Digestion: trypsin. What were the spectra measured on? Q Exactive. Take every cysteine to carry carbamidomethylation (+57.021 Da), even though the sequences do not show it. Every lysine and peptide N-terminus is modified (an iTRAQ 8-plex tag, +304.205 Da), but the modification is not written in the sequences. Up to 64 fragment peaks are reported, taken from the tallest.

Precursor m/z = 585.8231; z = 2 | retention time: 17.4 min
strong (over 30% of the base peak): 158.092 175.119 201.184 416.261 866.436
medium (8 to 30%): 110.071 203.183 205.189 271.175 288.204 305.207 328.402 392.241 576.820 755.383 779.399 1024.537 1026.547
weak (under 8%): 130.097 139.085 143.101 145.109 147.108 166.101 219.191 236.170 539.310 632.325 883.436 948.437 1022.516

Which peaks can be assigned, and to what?
  175.12 y1+
  288.20 y2+
  416.26 y3+
  632.33 y5+
  779.40 y6+
  392.24 b1+
  539.31 b2+
  755.38 b4+
  883.44 b5+
  158.09 y1-NH3+
  271.18 y2-NH3+
  866.44 b5-NH3+
  576.82 p-H2O++

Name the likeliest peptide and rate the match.
SFTDQLR, 95%

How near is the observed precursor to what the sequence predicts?
Calc. m/z 585.8246, error -2.6 ppm.

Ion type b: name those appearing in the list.
b1, b2, b4 and b5.

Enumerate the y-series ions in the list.
y1, y2, y3, y5 and y6.